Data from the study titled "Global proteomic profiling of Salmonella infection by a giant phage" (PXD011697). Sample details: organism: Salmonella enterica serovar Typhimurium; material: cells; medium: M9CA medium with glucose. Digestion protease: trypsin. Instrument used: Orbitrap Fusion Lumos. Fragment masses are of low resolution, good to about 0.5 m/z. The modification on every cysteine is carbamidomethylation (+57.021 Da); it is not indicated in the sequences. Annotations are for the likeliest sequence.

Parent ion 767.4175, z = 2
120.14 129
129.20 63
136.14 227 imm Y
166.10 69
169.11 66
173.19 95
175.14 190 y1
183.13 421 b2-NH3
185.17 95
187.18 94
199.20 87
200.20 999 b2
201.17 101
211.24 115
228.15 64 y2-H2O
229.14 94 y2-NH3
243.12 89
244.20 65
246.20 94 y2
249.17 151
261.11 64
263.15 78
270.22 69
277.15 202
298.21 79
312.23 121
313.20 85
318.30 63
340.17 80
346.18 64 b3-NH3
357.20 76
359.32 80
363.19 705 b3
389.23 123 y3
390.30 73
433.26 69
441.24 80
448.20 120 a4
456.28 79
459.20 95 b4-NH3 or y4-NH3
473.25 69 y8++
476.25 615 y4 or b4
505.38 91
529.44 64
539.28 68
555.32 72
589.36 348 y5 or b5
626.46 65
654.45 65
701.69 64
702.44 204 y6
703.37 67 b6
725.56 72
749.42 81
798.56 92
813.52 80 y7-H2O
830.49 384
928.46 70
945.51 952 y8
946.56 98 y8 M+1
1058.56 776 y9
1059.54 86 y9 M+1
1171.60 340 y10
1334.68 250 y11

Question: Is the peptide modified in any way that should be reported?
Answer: Yes (methylation on E11).

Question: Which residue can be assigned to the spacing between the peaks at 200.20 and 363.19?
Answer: Gap: 162.99 | Match: tyrosine (Y) | Residue mass: 163.06

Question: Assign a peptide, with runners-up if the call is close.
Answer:
1. AQYLINELLSE[Methyl]AR - 90%

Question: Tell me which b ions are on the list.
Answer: b2, b3 and b6.